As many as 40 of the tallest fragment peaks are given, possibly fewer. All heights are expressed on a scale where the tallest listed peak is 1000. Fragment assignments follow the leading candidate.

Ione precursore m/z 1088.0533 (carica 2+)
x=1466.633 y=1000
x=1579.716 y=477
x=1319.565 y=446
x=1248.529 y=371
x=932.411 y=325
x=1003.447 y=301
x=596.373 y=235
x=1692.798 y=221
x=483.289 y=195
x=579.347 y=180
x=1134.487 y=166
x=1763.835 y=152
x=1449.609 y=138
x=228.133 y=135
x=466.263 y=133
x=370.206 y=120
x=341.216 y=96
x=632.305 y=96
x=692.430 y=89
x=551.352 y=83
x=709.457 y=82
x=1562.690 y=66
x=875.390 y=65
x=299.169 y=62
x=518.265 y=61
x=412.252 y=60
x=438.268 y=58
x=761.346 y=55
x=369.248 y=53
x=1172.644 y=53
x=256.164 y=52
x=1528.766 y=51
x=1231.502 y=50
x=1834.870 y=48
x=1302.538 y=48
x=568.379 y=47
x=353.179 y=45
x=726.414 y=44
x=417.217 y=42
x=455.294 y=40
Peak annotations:
417.217	y3+ +QNR
518.265	y4+ +T
632.305	y5+ +N
761.346	y6+ +E
875.390	y7+ +N
932.411	y8+ +G
1003.447	y9+ +A
1134.487	y10+ +M
1248.529	y11+ +N
1319.565	y12+ +A
1466.633	y13+ +F
1579.716	y14+ +I
1692.798	y15+ +L
1763.835	y16+ +A
1834.870	y17+ +A
228.133	b2+ +LN
341.216	b3+ +L
412.252	b4+ +A
483.289	b5+ +A
596.373	b6+ +L
709.457	b7+ +I
1172.644	b11+
1231.502	y11-NH3+
1302.538	y12-NH3+
1449.609	y13-NH3+
1562.690	y14-NH3+
466.263	b5-NH3+
579.347	b6-NH3+
692.430	b7-NH3+
455.294	a5+
568.379	a6+
256.164	LAA internal
299.169	NLA internal
369.248	LAAL internal
370.206	NLAA internal
Candidate: LNLAALIFANMAGNENTQNR
Confidence: 0.99
Mods: none; Monoisotopic mass: 2174.0902 Da; Error: +0.8 ppm; Share of listed intensity explained: 95%; Bond coverage: 16 of 19; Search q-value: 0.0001

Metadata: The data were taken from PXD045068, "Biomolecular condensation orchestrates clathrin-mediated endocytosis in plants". The sample was sourced from Arabidopsis thaliana. Proteins were digested with trypsin. Spectrometer: Q Exactive.